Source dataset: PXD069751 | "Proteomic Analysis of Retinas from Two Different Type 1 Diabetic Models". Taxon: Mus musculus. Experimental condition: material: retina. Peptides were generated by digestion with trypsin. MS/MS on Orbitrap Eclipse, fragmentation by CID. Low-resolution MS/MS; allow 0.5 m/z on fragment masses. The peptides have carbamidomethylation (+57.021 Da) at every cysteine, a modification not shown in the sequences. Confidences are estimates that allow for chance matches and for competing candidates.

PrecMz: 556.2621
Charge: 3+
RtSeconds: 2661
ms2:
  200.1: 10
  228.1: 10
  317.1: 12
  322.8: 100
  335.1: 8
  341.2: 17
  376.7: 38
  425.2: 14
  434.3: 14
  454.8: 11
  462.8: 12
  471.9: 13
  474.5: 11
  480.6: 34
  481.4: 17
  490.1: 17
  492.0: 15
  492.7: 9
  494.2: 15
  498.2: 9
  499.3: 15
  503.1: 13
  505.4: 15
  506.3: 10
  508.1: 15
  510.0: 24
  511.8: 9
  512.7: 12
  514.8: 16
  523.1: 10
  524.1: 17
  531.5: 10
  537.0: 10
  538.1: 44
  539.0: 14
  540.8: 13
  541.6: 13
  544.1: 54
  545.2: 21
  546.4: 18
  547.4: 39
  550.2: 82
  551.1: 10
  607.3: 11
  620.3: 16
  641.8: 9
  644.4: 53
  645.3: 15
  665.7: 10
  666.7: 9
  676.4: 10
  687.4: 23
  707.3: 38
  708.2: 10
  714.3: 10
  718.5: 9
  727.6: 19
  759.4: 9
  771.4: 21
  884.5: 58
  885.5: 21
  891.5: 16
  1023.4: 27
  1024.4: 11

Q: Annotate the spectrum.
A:
  335.1 y2 +CR
  434.3 y3 +V
  547.4 y4 +L
  644.4 y5 +P
  322.8 y5++
  759.4 y6 +D
  480.6 y8++ +NS
  676.4 y11++ +DLY
  544.1 b5
  707.3 b6 +Y
  454.8 b8++ +NS
  1023.4 b9 +D
  550.2 precursor-H2O+++
  545.2 b5 13C
  645.3 y5 13C
  708.2 b6 13C
  1024.4 b9 13C

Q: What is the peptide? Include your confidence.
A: SEVDLYNSDPLVCR
Confidence in the match: 99%